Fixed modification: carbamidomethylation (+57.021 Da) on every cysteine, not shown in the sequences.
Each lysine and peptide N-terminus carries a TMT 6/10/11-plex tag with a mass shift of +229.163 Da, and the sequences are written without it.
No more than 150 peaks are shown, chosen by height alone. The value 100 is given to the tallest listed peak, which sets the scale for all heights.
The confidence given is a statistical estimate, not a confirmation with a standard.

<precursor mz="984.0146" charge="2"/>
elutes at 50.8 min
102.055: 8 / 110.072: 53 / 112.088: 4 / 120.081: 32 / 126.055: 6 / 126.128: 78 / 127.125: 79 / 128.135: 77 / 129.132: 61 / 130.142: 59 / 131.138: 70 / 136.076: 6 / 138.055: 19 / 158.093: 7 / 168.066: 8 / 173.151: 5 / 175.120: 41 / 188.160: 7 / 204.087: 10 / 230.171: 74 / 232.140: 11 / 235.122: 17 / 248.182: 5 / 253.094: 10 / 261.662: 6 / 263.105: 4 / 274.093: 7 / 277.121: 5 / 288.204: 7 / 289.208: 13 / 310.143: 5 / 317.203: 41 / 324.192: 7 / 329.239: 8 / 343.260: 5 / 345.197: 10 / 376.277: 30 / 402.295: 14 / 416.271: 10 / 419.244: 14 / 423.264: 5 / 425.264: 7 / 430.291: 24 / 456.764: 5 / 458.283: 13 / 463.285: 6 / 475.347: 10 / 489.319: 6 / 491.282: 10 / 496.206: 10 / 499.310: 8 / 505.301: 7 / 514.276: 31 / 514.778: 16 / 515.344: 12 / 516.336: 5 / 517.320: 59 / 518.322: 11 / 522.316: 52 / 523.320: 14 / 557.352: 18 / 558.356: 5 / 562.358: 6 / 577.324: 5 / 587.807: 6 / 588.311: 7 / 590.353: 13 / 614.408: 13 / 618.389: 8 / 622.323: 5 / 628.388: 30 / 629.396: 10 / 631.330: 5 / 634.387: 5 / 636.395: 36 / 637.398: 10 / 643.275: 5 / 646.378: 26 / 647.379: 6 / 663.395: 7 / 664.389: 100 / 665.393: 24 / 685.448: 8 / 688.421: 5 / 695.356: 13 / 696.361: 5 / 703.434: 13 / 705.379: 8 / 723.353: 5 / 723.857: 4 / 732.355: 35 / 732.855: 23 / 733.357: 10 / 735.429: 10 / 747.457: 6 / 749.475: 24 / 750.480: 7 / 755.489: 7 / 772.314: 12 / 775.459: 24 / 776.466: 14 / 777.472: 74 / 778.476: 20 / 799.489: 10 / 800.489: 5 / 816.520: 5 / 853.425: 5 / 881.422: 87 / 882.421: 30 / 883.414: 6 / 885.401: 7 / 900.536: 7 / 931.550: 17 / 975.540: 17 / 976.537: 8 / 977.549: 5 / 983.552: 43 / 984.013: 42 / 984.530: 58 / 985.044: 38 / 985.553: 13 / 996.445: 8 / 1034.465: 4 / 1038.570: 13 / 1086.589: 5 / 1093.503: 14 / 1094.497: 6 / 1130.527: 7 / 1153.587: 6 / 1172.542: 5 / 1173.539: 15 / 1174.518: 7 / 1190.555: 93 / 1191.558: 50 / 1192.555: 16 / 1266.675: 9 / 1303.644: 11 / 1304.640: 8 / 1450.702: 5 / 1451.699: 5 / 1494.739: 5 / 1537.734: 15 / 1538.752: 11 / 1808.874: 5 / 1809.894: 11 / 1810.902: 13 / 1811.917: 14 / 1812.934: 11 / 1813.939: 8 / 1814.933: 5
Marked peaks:
- y_1 +R, 175.12
- y_3 +LM, 419.24
- y_5 +FE, 695.36
- y_7 +GE, 881.42
- y_8 +D, 996.45
- y_9 +P, 1093.50
- y_10 +P, 1190.56
- y_11 +I, 1303.64
- y_12 +F, 1450.70
- y_13 +S, 1537.73
- b_1 +S, 317.20
- b_2 +I, 430.29
- b_3 +S, 517.32
- b_4 +F, 664.39
- b_5 +I, 777.47
- y_1-NH3, 158.09
- y_10-H2O, 1172.54
- y_10-NH3, 1173.54
- b_3-H2O, 499.31
- b_4-H2O, 646.38
- a_1, 289.21
- a_2, 402.30
- a_3, 489.32
- a_4, 636.40
- a_5, 749.48
- precursor++, 984.01
- int. EF, 277.12
- int. PPD, 310.14
- int. PPDGE, 496.21
- int. PPDGEF, 643.28
- imm E, 102.06
- imm R-NH3, 112.09
- imm F, 120.08
- cleaved tag, 230.17
- tag reporter, 126.13
- tag reporter, 127.13
- tag reporter, 128.14
- tag reporter, 129.13
- tag reporter, 130.14
- tag reporter, 131.14
- b_3 isotope, 518.32
- a_4 isotope, 637.40
- b_4-H2O isotope, 647.38
- b_4 isotope, 665.39
- y_5 isotope, 696.36
- a_5 isotope, 750.48
- b_5 isotope, 778.48
- y_7 isotope, 882.42
- y_9 isotope, 1094.50
- y_10 isotope, 1191.56
- y_10 2nd isotope, 1192.56
- y_11 isotope, 1304.64
- y_12 isotope, 1451.70
Candidates, best first:
#1 SISFIPPDGEFELMR	firm, 99%
Modified residues: only the fixed ones
Theoretical neutral mass: 1966.0073 Da
Precursor mass error: +3.7 ppm
Backbone bonds with an ion: 11 of 14
Protein: AP-2 complex subunit mu (AP2M1, Q96CW1)
Precursor neutral mass: 1966.015 Da

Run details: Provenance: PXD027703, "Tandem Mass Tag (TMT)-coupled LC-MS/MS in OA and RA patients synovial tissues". The sample analysed here came from Homo sapiens. Synovial tissue lysed in SDT buffer (SDS, Tris, DTT), trypsin digestion, TMT labelling, high pH reversed-phase fractionation into fractions, LC-MS/MS on Q Exactive. Sample conditions: run type: fraction series; material: synovial tissue; mixed groups: rheumatoid arthritis pools and osteoarthritis pools; extract: high pH reversed-phase peptide fraction. Digested with trypsin. Instrument and fragmentation method: Q Exactive, HCD.